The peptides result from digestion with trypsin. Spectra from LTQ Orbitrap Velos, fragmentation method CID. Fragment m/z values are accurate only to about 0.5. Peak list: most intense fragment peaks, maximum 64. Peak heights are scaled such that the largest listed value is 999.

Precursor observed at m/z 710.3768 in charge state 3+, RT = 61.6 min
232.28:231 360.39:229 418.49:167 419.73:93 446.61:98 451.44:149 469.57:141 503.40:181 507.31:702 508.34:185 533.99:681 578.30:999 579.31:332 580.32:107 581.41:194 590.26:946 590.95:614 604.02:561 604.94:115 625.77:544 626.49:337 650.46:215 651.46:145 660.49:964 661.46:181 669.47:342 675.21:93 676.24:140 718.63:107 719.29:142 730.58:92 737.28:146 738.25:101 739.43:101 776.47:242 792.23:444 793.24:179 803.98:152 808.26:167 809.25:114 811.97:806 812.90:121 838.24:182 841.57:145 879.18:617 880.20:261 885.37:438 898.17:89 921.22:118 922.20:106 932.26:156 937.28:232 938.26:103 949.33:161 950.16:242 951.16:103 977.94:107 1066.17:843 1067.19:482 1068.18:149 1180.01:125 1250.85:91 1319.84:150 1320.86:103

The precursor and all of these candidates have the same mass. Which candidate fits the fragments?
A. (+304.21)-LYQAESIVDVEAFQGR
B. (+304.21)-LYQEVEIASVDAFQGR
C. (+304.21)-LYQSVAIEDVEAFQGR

It's B: (+304.21)-LYQEVEIASVDAFQGR. The counts of b and y ions that match are 8 for A, 14 for B and 7 for C.

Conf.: 99%
Fragment annotation: 232.28 y2, 507.31 y4, 508.34 y4 isotope, 578.30 y5, 579.31 y5 isotope, 581.41 b2, 625.77 b8^2, 660.49 b9-18^2, 669.47 b9^2, 675.21 y6-18, 676.24 y6-17, 719.29 b10^2, 776.47 b11^2, 792.23 y7, 793.24 y7 isotope, 811.97 b12^2, 838.24 b4, 879.18 y8, 880.20 y8 isotope, 885.37 b13^2, 937.28 b5, 938.26 b5 isotope, 949.33 b14^2, 977.94 b15^2